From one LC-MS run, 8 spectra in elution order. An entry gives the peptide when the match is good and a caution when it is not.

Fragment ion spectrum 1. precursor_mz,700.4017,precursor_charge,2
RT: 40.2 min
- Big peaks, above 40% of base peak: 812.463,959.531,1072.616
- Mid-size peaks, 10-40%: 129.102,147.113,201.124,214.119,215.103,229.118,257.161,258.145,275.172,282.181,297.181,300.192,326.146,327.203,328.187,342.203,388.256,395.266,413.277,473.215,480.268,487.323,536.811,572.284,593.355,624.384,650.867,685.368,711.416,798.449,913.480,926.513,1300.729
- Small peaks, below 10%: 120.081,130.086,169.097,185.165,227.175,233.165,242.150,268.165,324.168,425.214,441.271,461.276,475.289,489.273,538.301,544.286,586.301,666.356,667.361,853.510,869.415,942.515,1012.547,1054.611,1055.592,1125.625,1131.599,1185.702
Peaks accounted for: 147.113 y1 | 275.172 y2 | 388.256 y3 | 487.323 y4 | 624.384 y5 | 711.416 y6 | 812.463 y7 | 959.531 y8 | 480.268 y8^2 | 1072.616 y9 | 536.811 y9^2 | 1185.702 y10 | 593.355 y10^2 | 1300.729 y11 | 650.867 y11^2 | 215.103 b2 | 328.187 b3 | 441.271 b4 | 913.480 b8 | 1012.547 b9 | 1125.625 b10 | 129.102 y1-18 | 130.086 y1-17 | 257.161 y2-18 | 258.145 y2-17 | 1054.611 y9-18 | 1055.592 y9-17 | 300.192 a3 | 413.277 a4 | 201.124 internal-N[Deamidated]L-28 | 227.175 internal-LL | 229.118 internal-N[Deamidated]L | 242.150 internal-LQ | 324.168 internal-SHV | 326.146 internal-TSH | 342.203 internal-N[Deamidated]LL | 425.214 internal-TSHV | 473.215 internal-FTSH | 475.289 internal-LLFT | 489.273 internal-N[Deamidated]LLF | 120.081 imm(F)
Interpretation: VN[Deamidated]LLFTSHVLQK
How sure: 0.99
Monoisotopic mass: 1398.7871 Da
Intensity explained: 76%
Bond coverage: 11 of 11

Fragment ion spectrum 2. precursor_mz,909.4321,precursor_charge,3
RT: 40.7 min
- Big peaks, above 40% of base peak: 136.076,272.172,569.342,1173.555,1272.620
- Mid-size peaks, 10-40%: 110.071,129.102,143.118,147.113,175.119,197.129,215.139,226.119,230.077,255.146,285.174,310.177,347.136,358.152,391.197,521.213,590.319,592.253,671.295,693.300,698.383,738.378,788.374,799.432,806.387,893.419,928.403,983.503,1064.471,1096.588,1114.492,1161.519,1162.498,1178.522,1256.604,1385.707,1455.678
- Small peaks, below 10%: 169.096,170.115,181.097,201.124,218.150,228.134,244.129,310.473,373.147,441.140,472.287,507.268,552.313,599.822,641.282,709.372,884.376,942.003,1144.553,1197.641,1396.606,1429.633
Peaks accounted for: 175.119 y1 | 272.172 y2 | 472.287 y4 | 569.342 y5 | 285.174 y5^2 | 698.383 y6 | 799.432 y7 | 1173.555 y10 | 1272.620 y11 | 1385.707 y12 | 358.152 b3 | 521.213 b4 | 592.253 b5 | 693.300 b6 | 806.387 b7 | 893.419 b8 | 1064.471 b11 | 1178.522 b12 | 671.295 b13^2 | 255.146 y2-17 | 228.134 y4-17^2 | 552.313 y5-17 | 788.374 b7-18 | 197.129 internal-VP | 201.124 internal-LS | 215.139 internal-TL | 310.177 internal-LVD[Dehydrated] | 391.197 internal-NYL | 110.071 imm(H) | 136.076 imm(Y)
Interpretation: GYHYATLSGGGNYLVD[Dehydrated]NYTEPTVPR
How sure: 0.85
Monoisotopic mass: 2725.2772 Da
Intensity explained: 68%
Bond coverage: 17 of 24

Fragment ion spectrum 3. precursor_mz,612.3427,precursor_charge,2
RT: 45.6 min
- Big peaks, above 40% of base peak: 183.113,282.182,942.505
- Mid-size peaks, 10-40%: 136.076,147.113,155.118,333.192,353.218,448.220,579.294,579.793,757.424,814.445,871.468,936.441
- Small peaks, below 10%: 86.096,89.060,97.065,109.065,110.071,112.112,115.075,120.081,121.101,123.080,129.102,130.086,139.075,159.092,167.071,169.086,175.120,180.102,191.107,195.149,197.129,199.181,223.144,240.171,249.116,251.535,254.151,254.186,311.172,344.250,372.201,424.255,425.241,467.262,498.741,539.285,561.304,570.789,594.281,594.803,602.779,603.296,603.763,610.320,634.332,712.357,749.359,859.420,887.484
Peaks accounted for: 147.113 y1 | 333.192 y2 | 448.220 y3 | 561.304 y4 | 757.424 y6 | 814.445 y7 | 871.468 y8 | 942.505 y9 | 183.113 b2 | 282.182 b3 | 353.218 b4 | 467.262 b6 | 129.102 y1-18 | 130.086 y1-17 | 155.118 a2 | 254.186 a3 | 197.129 internal-PV | 254.151 internal-GPV | 311.172 internal-GGPV | 425.241 internal-PVID | 86.096 imm(L/I) | 159.092 imm(W)
Interpretation: [Delta:H(2)C(2)]-VGVAGGPVIDWK
How sure: 0.90
Monoisotopic mass: 1222.6710 Da
Intensity explained: 58%
Bond coverage: 9 of 11

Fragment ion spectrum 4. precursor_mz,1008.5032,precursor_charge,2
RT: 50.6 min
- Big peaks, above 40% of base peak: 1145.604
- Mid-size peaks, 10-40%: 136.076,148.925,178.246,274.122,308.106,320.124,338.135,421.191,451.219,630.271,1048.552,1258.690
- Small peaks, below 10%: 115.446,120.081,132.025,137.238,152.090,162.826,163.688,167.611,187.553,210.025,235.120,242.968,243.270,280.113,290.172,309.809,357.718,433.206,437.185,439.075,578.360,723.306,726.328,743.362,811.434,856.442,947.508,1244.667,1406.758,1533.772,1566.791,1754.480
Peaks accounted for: 290.172 y2 | 947.508 y8 | 1048.552 y9 | 1145.604 y10 | 1258.690 y11 | 338.135 b3 | 451.219 b4 | 320.124 b3-18 | 433.206 b4-18 | 274.122 internal-LC[Carbamidomethyl] | 280.113 internal-C[Carbamidomethyl]F-28 | 308.106 internal-C[Carbamidomethyl]F | 421.191 internal-LC[Carbamidomethyl]F | 437.185 internal-YLC[Carbamidomethyl] | 630.271 internal-PTTSNE | 120.081 imm(F) | 136.076 imm(Y)
Interpretation: SSYLC[Carbamidomethyl]FLPTTSNELLE[Methyl]K
How sure: 0.40

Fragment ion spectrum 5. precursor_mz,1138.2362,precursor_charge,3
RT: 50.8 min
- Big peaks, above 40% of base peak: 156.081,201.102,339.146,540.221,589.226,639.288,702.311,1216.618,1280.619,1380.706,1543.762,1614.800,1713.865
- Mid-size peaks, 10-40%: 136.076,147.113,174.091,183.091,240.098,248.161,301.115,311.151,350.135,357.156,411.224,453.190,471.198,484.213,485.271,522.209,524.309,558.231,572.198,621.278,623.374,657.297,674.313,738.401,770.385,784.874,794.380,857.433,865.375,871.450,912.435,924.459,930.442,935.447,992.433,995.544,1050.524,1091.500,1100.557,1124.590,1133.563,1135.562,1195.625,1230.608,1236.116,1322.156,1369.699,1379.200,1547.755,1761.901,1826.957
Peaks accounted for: 147.113 y1 | 248.161 y2 | 411.224 y3 | 524.309 y4 | 623.374 y5 | 738.401 y6 | 995.544 y8 | 1124.590 y9 | 1195.625 y10 | 1380.706 y12 | 1543.762 y13 | 1614.800 y14 | 1713.865 y15 | 857.433 y15^2 | 1826.957 y16 | 1236.116 y23^2 | 1322.156 y25^2 | 357.156 b2 | 471.198 b3 | 558.231 b4 | 657.297 b5 | 770.385 b6 | 1369.699 y26-18^2 | 339.146 b2-18 | 453.190 b3-18 | 540.221 b4-18 | 639.288 b5-18 | 924.459 b8-18 | 201.102 a1 | 136.076 imm(Y)
Interpretation: [Acetyl]-WQNSVLTAGSEVSNALVAYNAAEEKDVLYTK
How sure: 0.90
Monoisotopic mass: 3411.6834 Da
Intensity explained: 50%
Bond coverage: 20 of 30

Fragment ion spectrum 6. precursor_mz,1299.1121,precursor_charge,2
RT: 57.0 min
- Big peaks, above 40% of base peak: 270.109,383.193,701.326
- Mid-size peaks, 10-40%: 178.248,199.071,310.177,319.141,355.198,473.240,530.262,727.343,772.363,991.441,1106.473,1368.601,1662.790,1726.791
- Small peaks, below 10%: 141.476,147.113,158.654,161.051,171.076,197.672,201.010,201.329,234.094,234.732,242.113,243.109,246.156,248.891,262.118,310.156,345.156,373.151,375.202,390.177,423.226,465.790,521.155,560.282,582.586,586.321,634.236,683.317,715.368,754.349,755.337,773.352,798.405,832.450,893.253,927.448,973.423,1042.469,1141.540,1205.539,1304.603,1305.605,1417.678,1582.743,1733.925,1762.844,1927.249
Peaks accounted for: 147.113 y1 | 310.177 y2 | 473.240 y3 | 586.321 y4 | 715.368 y5 | 991.441 y7 | 1106.473 y8 | 1205.539 y9 | 1368.601 y10 | 1582.743 y12 | 1726.791 y14 | 199.071 b2 | 270.109 b3 | 383.193 b4 | 530.262 b5 | 701.326 b7 | 772.363 b8 | 798.405 y6-64 | 927.448 y7-64 | 1042.469 y8-64 | 1141.540 y9-64 | 1304.603 y10-64 | 1662.790 y14-64 | 683.317 b7-18 | 754.349 b8-18 | 755.337 b8-17 | 171.076 a2 | 242.113 a3 | 355.198 a4 | 243.109 internal-NGA | 262.118 internal-FN | 319.141 internal-FNG | 375.202 internal-IFN | 390.177 internal-FNGA | 521.155 internal-DEM[Oxidation]E | 1305.605 y10-64 isotope
Interpretation: [Delta:H(2)C(2)]-DGAIFNGAVGSTLYVDEM[Oxidation]ELYYK
How sure: 0.90
Monoisotopic mass: 2596.2043 Da
Intensity explained: 81%
Bond coverage: 17 of 22

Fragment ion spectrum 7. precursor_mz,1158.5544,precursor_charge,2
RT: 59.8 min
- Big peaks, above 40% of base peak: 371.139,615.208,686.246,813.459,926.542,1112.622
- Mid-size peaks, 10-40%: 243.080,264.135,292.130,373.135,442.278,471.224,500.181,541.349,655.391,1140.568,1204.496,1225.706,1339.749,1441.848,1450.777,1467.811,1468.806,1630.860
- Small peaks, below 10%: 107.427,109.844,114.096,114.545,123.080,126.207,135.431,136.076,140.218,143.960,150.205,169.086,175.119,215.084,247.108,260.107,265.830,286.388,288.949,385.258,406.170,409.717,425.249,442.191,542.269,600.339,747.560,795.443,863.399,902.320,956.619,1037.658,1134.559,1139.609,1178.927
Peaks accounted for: 175.119 y1 | 385.258 y3 | 442.278 y4 | 541.349 y5 | 655.391 y6 | 813.459 y8 | 926.542 y9 | 1112.622 y10 | 1225.706 y11 | 1339.749 y12 | 1467.811 y13 | 1630.860 y14 | 243.080 b2 | 371.139 b3 | 500.181 b4 | 615.208 b5 | 686.246 b6 | 1204.496 b10 | 425.249 y4-17 | 795.443 y8-18 | 1450.777 y13-17 | 215.084 a2 | 264.135 internal-YQ-28 | 292.130 internal-YQ | 373.135 internal-QED | 406.170 internal-YQN | 542.269 internal-QNLW | 136.076 imm(Y) | 1468.806 y13 isotope
Interpretation: C[Pyro-carbamidomethyl]VQEDAYQNLWIGTNVGPLR
How sure: 0.75

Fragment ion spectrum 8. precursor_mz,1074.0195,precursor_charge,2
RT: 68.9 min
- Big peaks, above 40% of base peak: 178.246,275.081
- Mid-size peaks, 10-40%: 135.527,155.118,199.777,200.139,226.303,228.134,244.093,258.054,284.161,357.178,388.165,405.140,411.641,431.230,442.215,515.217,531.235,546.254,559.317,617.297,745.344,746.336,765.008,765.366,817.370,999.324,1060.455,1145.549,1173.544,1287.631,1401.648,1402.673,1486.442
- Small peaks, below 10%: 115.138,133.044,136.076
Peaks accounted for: 284.161 b2 | 431.230 b3 | 546.254 b4 | 617.297 b5 | 746.336 b6 | 817.370 b7 | 1060.455 b9 | 1173.544 b10 | 1401.648 b12 | 765.366 b13^2 | 1145.549 a10 | 357.178 internal-NEI | 388.165 internal-IC[Carbamidomethyl]N | 133.044 imm(C(cam))
Interpretation: [Delta:H(2)C(2)]-EKFDAEANEIIDQIC[Carbamidomethyl]NLV
How sure: 0.90
Monoisotopic mass: 2146.0252 Da
Intensity explained: 38%
Bond coverage: 10 of 17

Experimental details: Organism: Prevotella intermedia ATCC 25611 = DSM 20706. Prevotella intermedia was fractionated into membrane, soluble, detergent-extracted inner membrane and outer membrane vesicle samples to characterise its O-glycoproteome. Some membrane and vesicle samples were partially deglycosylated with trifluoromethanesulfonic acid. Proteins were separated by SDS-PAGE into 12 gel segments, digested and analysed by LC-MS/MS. Protein cleavage by trypsin. Recorded on Orbitrap Fusion Lumos.